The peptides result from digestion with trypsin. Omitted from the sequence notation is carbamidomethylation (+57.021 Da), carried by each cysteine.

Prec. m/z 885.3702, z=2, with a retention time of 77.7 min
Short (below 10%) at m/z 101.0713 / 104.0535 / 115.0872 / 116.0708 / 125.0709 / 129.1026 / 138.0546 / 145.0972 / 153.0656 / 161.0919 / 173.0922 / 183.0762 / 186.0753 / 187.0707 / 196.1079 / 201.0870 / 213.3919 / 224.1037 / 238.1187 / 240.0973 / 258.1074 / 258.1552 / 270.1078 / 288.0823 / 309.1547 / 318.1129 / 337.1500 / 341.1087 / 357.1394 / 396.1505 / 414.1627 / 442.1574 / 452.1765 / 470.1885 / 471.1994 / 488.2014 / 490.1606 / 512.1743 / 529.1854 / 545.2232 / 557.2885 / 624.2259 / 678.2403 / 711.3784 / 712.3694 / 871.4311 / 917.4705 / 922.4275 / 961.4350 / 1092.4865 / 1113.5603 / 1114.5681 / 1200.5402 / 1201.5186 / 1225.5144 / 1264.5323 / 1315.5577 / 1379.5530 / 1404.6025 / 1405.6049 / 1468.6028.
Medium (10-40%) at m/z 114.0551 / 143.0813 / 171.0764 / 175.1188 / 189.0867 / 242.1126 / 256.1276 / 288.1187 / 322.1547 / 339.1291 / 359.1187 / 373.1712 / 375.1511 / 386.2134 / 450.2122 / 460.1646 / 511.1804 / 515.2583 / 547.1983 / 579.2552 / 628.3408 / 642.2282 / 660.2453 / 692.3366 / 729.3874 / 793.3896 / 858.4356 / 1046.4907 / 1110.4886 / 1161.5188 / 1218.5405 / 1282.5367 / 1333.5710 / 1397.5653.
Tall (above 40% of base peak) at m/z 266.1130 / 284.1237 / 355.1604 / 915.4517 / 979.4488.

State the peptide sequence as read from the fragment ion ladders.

The precursor is at m/z 885.3702, its charge is 2+, and its neutral mass is 1768.726 Da.

The y series goes from the C-terminus, and its starting value is water plus a proton (19.018):
y1 175.1188: +156.1010 = R
y2 322.1547: +147.0359 = M(+15.99)
y3 450.2122: +128.0575 = Q
y4 579.2552: +129.0430 = E
y5 692.3366: +113.0814 = L/I
y6 793.3896: +101.0530 = T
y7 922.4275: +129.0379 = E
y8 979.4488: +57.0213 = G
y9 1110.4886: +131.0398 = M
y10 1225.5144: +115.0258 = D
y11 1282.5367: +57.0223 = G
y12 1397.5653: +115.0286 = D
y13 1468.6028: +71.0375 = A
Whole peptide (MH+) minus the last y ion: 301.13 = residues not identified by this step

b-ion ladder, read starting at the N-terminus, from a single proton (1.007):
b1 114.0551: +113.0478 = A with the terminal +42.01
b2 201.0870: +87.0319 = S
b4 373.1712: +172.0842 = possibly A + T
b5 488.2014: +115.0302 = D
b6 545.2232: +57.0218 = G
b7 660.2453: +115.0221 = D

The complement of y 1468.6028 lies 101.05 from b 201.0870: T

It matches [+42.0106]-ASTADGDMGETLEQM[+15.9949]R, which is 1768.724 Da by calculation. The steps do not tell L from I, so the letters chosen there are not shown by the ladders.

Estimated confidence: 99%
Matched peaks: y1 (175.1188); y2 (322.1547); y3 (450.2122); y4 (579.2552); y5 (692.3366); y6 (793.3896); y7 (922.4275); y8 (979.4488); y9 (1110.4886); y10 (1225.5144); y11 (1282.5367); y12 (1397.5653); y13 (1468.6028); b1 (114.0551); b2 (201.0870); b4 (373.1712); b5 (488.2014); b6 (545.2232); b7 (660.2453); y2-CH4SO (258.1552); y3-CH4SO (386.2134); y4-CH4SO (515.2583); y5-CH4SO (628.3408); y6-CH4SO (729.3874); y7-CH4SO (858.4356); y8-CH4SO (915.4517); y8-H2O (961.4350); y9-CH4SO (1046.4907); y9-H2O (1092.4865); y10-CH4SO (1161.5188); y11-CH4SO (1218.5405); y11-H2O (1264.5323); y12-CH4SO (1333.5710); y12-H2O (1379.5530); y13-CH4SO (1404.6025); b2-H2O (183.0762); b3-H2O (284.1237); b4-H2O (355.1604); b5-H2O (470.1885); a2 (173.0922); int ST-CO (161.0919); int ST-H2O (171.0764); int AD (187.0707); int ST (189.0867); int EQ-H2O (240.0973); int EQ (258.1074); int TAD-H2O (270.1078); int DGD (288.0823); int TAD (288.1187); int MGE (318.1129); int ADGD (359.1187); int STAD (375.1511); immonium Q (101.0713); immonium M (104.0535); y13-CH4SO iso1 (1405.6049)